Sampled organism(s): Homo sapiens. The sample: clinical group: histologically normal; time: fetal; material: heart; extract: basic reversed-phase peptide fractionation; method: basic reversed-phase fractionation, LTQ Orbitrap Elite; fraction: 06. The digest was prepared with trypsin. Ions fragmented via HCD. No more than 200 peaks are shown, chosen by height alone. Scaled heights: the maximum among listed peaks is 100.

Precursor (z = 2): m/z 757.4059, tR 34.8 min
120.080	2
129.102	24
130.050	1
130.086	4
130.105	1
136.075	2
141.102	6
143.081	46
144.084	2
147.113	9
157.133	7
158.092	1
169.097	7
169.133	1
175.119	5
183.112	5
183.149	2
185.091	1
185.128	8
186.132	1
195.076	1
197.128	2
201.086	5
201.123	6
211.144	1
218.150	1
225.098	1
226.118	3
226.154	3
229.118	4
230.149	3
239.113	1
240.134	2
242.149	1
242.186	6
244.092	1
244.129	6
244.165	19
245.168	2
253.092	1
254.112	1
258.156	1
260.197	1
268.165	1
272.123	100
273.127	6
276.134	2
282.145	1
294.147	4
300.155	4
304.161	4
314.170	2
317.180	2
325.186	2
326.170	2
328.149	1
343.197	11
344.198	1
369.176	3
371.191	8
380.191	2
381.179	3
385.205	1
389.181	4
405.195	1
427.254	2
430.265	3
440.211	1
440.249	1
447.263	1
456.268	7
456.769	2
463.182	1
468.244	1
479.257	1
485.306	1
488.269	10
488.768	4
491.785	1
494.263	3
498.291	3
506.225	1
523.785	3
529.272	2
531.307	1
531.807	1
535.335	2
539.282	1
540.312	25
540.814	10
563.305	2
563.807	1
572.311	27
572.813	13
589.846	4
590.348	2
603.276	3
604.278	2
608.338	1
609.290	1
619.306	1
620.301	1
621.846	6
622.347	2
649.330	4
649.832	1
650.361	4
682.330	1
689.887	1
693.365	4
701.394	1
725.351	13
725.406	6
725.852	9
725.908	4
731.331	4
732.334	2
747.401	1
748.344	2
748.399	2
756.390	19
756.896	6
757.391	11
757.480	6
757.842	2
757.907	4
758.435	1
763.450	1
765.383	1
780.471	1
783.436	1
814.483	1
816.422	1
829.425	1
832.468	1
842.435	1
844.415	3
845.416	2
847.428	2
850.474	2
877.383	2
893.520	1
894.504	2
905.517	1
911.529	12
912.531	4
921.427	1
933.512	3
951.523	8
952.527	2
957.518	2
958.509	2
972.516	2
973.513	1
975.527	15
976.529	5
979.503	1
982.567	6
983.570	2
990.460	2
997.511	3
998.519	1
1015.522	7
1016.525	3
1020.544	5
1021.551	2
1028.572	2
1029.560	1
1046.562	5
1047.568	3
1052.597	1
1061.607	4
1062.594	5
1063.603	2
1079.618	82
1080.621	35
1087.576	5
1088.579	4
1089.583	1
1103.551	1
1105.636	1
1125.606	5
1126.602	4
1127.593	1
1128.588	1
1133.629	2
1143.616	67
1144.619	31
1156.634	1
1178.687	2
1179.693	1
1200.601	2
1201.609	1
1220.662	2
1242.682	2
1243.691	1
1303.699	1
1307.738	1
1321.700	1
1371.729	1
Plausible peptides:
1) AAEVPAPIRDLSM[+15.9949]K [secure, 99%]
Modified residues: oxidation on M13; Molecular formula: C65H112N18O21S; Precursor mass error: +0.2 ppm; Matched intensity: 71%; Bond coverage: 11 of 13; Protein: Titin (TTN, Q8WZ42)
Ions assigned:
b_3	272.123
y_10-CH4SO	1079.618
y_10	1143.616
b_2	143.081
y_10-CH4SO 13C	1080.621
y_10 13C	1144.619
y_10^2+	572.311
y_10-CH4SO^2+	540.312
y_1-H2O	129.102
y_8	975.527
y_10^2+ 13C	572.813
y_8-CH4SO	911.529
a_4	343.197
y_8^2+	488.269
y_10-CH4SO^2+ 13C	540.814
y_1	147.113
b_4	371.191
int(PA)	169.097
y_8-CH4SO^2+	456.268
y_11^2+	621.846
a_3	244.129
b_3 13C	273.127
int(LS)	201.123
int(PA-CO)	141.102
y_9-CH4SO	982.567
parent-CH4SO^2+	725.406
int(AE)	201.086
y_9	1046.562
int(LS-H2O)	183.112
y_8 13C	976.529
y_10-H2O	1125.606
b_10	1020.544
int(EV)	229.118
y_8-CH4SO 13C	912.531
y_2	294.147
int(PAPIRD)	650.361
y_10-H2O 13C	1126.602
y_8^2+ 13C	488.768
int(AEV)	300.155
y_11-CH4SO^2+	589.846
y_1-NH3	130.086
parent-CH4SO^2+ 13C	725.908
y_4-CH4SO	430.265
y_3	381.179
y_4	494.263
y_9 13C	1047.568
y_9^2+	523.785
y_2-CH4SO	230.149
int(VP)	197.128
y_11^2+ 13C	622.347
y_3-CH4SO	317.180
y_11-CH4SO	1178.687
y_8-CH4SO^2+ 13C	456.769
y_11-CH4SO^2+ 13C	590.348
y_10-H2O^2+	563.305
b_10 13C	1021.551
int(PAPIR)	535.335
b_12	1220.662
y_11	1242.682
y_9-CH4SO 13C	983.570
b_11	1133.629
y_8-NH3	958.509
b_2 13C	144.084
int(EVP)	326.170
y_8-H2O	957.518
parent-H2O^2+	748.399
int(PI-CO)	183.149
int(AEV-H2O)	282.145
int(VP-CO)	169.133
b_5	468.244
b_9	905.517
int(PI)	211.144
a_4 13C	344.198
y_1-H2O 13C	130.105
y_9-CH4SO^2+	491.785
y_6	765.383
y_11-CH4SO 13C	1179.693
y_8-H2O^2+	479.257
y_6-CH4SO	701.394
y_11 13C	1243.691
int(VPA)	268.165
b_3-H2O	254.112
a_11	1105.636
y_12	1371.729
y_10-H2O^2+ 13C	563.807
a_5	440.249
y_5	609.290
b_13-CH4SO	1303.699
b_6	539.282
int(DLSM[+15.9949])	463.182